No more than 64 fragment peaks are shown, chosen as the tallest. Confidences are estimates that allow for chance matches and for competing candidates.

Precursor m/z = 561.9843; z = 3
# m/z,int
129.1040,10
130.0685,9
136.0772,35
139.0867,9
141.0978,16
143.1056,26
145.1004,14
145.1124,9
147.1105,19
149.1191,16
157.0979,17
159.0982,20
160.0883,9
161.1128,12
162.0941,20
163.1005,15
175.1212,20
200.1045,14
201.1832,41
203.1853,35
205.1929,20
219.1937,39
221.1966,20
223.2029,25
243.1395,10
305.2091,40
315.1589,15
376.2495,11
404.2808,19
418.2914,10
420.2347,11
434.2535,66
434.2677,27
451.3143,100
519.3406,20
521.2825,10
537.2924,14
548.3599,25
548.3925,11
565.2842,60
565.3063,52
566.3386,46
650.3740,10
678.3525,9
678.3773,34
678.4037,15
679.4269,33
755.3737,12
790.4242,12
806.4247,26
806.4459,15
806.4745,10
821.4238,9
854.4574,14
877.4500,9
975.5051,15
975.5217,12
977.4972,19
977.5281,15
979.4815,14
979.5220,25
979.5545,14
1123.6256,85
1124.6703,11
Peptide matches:
* [iTRAQ8plex]-EMLQAQLDK[iTRAQ8plex], almost certain, 99%
Formula: C59[13C]14H126N18[15N]2O22S | Calculated mass: 1682.9487 Da | Bonds covered: 7 of 8 | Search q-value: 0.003 | Observed mass: 1682.931 Da | Order not shown by the fragments: A5-Q6
Peak annotations:
- y1, 451.3143
- b1, 434.2535
- b2, 565.3063
- y2, 566.3386
- intact tag, 305.2091
- b3, 678.3773
- y3, 679.4269
- b4, 806.4459
- a2, 537.2924
- a3, 650.3740

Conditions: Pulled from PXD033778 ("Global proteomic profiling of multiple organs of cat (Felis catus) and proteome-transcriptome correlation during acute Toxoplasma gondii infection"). The sample was taken from Felis catus. Recorded for this sample: time: 7 days post-infection. The sample was digested using trypsin. These spectra were measured on TripleTOF 5600.